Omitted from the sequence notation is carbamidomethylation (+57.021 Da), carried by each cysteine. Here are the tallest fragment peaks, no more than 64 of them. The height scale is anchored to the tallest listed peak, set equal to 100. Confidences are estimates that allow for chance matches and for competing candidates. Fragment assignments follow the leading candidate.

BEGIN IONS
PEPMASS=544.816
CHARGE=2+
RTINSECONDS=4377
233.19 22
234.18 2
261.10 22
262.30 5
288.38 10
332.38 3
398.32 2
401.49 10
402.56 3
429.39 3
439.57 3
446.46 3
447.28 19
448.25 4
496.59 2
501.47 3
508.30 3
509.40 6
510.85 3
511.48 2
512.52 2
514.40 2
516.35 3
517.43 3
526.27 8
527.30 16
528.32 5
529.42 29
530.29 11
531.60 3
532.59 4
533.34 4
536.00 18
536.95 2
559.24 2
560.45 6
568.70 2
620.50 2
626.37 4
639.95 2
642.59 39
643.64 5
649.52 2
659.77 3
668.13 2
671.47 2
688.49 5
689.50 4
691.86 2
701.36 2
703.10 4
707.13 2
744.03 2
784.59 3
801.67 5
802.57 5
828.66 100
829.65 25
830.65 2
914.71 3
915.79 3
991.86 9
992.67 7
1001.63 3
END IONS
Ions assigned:
m/z 288.38: y2 +LR
m/z 401.49: y3 +L
m/z 529.42: y4 +Q
m/z 642.59: y5 +L
m/z 828.66: y6 +W
m/z 991.86: y7 +Y
m/z 261.10: b2 +PY
m/z 447.28: b3 +W
m/z 560.45: b4 +L
m/z 688.49: b5 +Q
m/z 801.67: b6 +L
m/z 914.71: b7 +L
m/z 429.39: b3-H2O
m/z 671.47: b5-NH3
m/z 784.59: b6-NH3
m/z 233.19: a2
m/z 536.00: precursor-H2O²⁺
m/z 402.56: y3 iso1
m/z 448.25: b3 iso1
m/z 530.29: y4 iso1
m/z 643.64: y5 iso1
m/z 829.65: y6 iso1
m/z 992.67: y7 iso1
Shortlist:
1. PYWLQLLR [99%]
Theoretical neutral mass: 1087.6179 Da
Share of listed intensity explained: 72%
Bond coverage: 7 of 7
From protein: Contactin-3 (Cntn3, Q07409)
Species: Mus musculus
Observed mass: 1087.617 Da

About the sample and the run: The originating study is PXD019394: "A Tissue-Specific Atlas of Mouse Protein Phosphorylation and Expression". The analysed material came from Mus musculus. Conditions of this sample: run type: fraction series; material: brain; extract: whole proteome, in-gel tryptic digest; fraction: 4. The proteins had been digested by trypsin. MS/MS on LTQ Orbitrap, fragmentation by CID. Fragments were measured at unit resolution, so match them within 0.5 m/z.